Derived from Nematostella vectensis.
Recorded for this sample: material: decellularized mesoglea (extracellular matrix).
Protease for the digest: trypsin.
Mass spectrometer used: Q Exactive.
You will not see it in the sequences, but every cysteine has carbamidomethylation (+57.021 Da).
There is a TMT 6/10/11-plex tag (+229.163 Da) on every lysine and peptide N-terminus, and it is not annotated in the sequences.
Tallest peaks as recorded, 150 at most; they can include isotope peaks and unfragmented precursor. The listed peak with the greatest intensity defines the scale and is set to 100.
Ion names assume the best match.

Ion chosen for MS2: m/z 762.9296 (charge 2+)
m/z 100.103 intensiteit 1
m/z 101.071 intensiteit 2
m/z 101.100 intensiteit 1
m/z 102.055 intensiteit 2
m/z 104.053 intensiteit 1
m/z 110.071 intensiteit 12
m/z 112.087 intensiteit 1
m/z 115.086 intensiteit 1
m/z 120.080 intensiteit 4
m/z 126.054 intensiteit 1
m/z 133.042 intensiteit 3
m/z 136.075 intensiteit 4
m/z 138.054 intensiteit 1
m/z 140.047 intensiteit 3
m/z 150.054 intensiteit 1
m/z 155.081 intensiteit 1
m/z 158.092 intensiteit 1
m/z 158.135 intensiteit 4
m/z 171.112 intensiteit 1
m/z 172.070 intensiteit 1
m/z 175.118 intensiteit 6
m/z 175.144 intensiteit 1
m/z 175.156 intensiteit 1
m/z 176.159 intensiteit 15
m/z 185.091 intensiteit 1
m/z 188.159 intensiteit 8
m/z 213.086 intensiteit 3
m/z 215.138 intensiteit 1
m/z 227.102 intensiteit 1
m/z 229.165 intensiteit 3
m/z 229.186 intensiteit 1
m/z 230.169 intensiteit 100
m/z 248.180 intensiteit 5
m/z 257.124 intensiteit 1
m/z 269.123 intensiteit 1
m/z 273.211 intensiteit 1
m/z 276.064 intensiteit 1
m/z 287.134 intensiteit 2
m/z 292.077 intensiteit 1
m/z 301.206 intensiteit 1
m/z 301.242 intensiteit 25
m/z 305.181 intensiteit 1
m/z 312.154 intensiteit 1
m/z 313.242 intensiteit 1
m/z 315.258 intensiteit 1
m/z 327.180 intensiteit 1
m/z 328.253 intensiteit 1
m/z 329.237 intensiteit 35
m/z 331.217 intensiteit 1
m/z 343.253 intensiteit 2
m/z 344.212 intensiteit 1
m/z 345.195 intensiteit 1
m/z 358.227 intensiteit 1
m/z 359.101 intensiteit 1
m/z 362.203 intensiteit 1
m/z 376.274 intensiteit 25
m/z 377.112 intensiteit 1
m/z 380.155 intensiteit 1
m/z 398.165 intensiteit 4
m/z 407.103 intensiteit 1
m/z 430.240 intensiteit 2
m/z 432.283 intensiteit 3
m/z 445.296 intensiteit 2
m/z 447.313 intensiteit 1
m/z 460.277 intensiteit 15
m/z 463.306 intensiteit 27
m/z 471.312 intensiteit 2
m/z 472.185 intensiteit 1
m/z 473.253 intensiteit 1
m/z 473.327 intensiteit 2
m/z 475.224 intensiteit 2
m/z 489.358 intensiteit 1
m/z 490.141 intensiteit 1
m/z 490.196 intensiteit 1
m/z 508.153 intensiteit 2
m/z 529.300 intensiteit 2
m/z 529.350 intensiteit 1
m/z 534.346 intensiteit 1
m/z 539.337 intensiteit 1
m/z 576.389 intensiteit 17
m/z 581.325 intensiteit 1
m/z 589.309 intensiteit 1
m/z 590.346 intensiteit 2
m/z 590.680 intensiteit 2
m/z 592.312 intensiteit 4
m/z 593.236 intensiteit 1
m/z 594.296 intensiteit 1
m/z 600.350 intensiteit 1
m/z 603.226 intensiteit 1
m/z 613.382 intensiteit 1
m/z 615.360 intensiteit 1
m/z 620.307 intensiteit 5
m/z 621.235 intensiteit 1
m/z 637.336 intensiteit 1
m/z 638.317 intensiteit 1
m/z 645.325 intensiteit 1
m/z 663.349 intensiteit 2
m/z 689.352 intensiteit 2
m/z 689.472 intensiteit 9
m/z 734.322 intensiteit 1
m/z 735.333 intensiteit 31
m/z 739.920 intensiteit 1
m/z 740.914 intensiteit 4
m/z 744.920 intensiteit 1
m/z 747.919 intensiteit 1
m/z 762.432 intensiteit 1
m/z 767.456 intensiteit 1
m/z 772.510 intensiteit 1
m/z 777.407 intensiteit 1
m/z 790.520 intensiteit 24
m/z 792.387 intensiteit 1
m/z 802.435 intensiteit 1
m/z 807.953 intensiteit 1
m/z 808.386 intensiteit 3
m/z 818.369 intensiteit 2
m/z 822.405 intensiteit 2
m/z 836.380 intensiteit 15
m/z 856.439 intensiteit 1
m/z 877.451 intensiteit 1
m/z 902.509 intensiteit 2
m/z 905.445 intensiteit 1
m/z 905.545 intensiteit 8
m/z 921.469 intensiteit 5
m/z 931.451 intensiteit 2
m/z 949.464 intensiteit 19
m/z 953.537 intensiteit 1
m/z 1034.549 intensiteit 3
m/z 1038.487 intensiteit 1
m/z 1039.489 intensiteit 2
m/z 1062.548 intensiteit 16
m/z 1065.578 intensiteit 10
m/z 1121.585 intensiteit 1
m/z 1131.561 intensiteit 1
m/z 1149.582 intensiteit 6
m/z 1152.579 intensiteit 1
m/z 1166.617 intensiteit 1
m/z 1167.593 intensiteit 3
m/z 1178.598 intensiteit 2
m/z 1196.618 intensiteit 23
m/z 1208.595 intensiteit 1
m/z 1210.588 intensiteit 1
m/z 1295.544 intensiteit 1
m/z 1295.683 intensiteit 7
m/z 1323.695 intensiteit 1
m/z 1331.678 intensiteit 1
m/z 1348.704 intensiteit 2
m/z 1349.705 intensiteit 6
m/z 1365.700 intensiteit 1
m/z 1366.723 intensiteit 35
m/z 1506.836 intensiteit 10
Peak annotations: 230.17 whole tag, 329.24 b_1, 735.33 b_4, 463.31 y_2, 301.24 a_1, 376.27 y_1, 790.52 y_5, 1196.62 y_8, 949.46 b_6, 576.39 y_3, 1062.55 b_7, 460.28 b_2, 836.38 b_5, 1065.58 y_7, 689.47 y_4, 905.55 y_6, 1149.58 b_8, 921.47 a_6, 620.31 b_3, 592.31 a_3, 432.28 a_2, 808.39 a_5, 133.04 imm(C(cam)), 1034.55 a_7, 445.30 y_2-H2O, 508.15 internal-MCDT, 818.37 b_5-H2O, 1178.60 y_8-H2O, 931.45 b_6-H2O, 276.06 internal-CD, 377.11 internal-CDT, 292.08 internal-MC, 1131.56 b_8-H2O, 104.05 imm(M), 407.10 internal-MCD, 215.14 internal-TL, 772.51 y_5-H2O, 1121.59 a_8, 490.20 internal-CDTL, 359.10 internal-CDT-H2O
Peptide: VMCDTLLSK
Match confidence: 99%
Other candidates: none found
Calculated mass: 1523.8457 Da
Share of listed intensity explained: 65%
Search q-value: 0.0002